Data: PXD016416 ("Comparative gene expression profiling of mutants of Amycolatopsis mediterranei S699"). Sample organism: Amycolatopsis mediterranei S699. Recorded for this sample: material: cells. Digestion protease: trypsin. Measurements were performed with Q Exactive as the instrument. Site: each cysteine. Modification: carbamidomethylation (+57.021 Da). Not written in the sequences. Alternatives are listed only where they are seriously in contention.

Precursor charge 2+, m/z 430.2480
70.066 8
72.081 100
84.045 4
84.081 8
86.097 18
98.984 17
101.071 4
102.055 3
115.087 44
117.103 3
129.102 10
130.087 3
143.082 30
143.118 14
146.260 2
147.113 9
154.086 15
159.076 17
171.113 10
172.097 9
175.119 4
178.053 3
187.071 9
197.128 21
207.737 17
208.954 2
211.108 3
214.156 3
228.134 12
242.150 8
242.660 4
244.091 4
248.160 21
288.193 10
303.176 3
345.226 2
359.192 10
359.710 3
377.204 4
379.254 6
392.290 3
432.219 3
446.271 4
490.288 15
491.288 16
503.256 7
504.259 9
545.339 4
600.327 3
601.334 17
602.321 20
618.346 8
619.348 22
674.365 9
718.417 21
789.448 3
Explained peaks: y(1) +K 147.113, y(2) +T 248.160, y(3) +E 377.204, y(4) +I 490.288, y(5) +Q 618.346, b(2) +AA 143.082, b(3) +V 242.150, y(1)-H2O 129.102, y(1)-NH3 130.087, y(3)-H2O 359.192, a(2) 115.087, a(3) 214.156, internal-AV-CO 143.118, internal-AV 171.113, internal-VQ 228.134, imm. V 72.081, imm. E-H2O 84.045, imm. K-NH3 84.081, imm. L/I 86.097, imm. Q 101.071, imm. E 102.055
Sequence: AAVQIETK (confidence 0.99)
Molecular formula: C37H66N10O13 | Calculated mass: 858.4811 Da | Mass error: +0.4 ppm | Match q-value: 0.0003 | From protein: Chaperonin GroEL (groEL, A0A9R0UDX7) | Residues: 133-140 | Protein's organism: Amycolatopsis mediterranei | Measured neutral mass: 858.481 Da | Residues whose order the peaks leave open: none
Likely interfering peptide: DAGLAEAGR/2 at m/z 430.22, with y(1) 175.119, b(2) 187.071, b(3) 244.091, y(3) 303.176, y(4) 432.219, y(5) 503.256